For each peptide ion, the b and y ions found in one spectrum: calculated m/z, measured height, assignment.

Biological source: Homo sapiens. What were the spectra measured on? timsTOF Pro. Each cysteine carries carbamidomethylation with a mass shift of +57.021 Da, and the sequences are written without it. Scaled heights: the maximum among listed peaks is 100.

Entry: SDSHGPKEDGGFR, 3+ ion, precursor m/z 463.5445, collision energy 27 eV
276.13;52[y5++] 322.19;39[y2] 355.17;36[b7++] 379.21;30[y3]
404.70;59[y7++] 419.69;37[b8++] 427.16;46[b4] 436.23;66[y4]
453.23;57[y8++] 477.20;16[b9++] 481.74;60[y9++] 484.18;52[b5]
534.22;46[b11++] 550.27;74[y10++] 551.26;100[y5] 581.23;65[b6]
593.78;44[y11++] 651.30;31[y12++] 680.30;35[y6] 709.33;19[b7]
808.39;23[y7] 838.37;8[b8] 905.45;30[y8] 962.47;38[y9]

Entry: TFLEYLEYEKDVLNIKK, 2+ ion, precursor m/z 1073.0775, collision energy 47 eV
249.12;67[b2] 275.21;94[y2] 388.29;49[y3] 491.25;92[b4]
502.33;48[y4] 654.31;92[b5] 714.49;75[y6] 767.40;100[b6]
829.51;22[y7] 896.44;40[b7] 957.61;48[y8] 1086.65;36[y9]
1188.55;33[b9] 1249.72;17[y10] 1316.64;70[b10] 1378.76;44[y11]
1431.67;32[b11]

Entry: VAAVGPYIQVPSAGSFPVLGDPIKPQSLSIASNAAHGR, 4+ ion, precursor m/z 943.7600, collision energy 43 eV
341.22;41[b4] 492.25;100[y10++] 511.27;34[y5] 658.36;45[b7]
712.35;20[y7] 771.44;9[b8] 896.47;12[y9] 899.50;33[b9]
931.50;20[y18++] 960.01;38[y19++] 983.50;22[y10] 1114.61;18[y22++]
1311.68;8[y13] 1395.27;8[b28++]

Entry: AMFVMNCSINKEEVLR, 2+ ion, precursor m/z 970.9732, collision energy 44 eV
350.15;49[b3] 387.27;48[y3] 449.22;100[b4] 516.31;55[y4]
645.36;79[y5] 694.31;54[b6] 773.45;28[y6] 854.34;61[b7]
887.49;22[y7] 941.37;52[b8] 1087.61;26[y9] 1296.59;11[b11]
1425.63;11[b12] 1492.72;26[y12]

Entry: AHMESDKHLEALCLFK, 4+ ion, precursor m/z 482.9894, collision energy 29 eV
209.10;68[b2] 294.18;67[y2] 336.13;52[b6++] 340.14;49[b3]
340.69;70[y5++] 407.27;43[y3] 468.70;64[b8++] 469.19;26[b4]
525.25;49[b9++] 556.22;22[b5] 567.30;100[y4] 589.77;36[b10++]
625.29;32[b11++] 671.25;44[b6] 680.38;18[y5] 681.83;38[b12++]
687.37;10[y11++] 751.42;10[y6] 795.40;28[y13++] 799.34;40[b7]
880.46;8[y7]

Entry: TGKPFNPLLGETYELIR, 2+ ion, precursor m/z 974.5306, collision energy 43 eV
287.17;34[b3] 288.20;19[y2] 401.29;30[y3] 530.33;44[y4]
531.29;50[b5] 645.34;100[b6] 693.39;34[y5] 742.39;60[b7]
855.47;84[b8] 923.48;67[y7] 968.56;60[b9] 980.50;67[y8]
1206.67;16[y10] 1303.73;46[y11]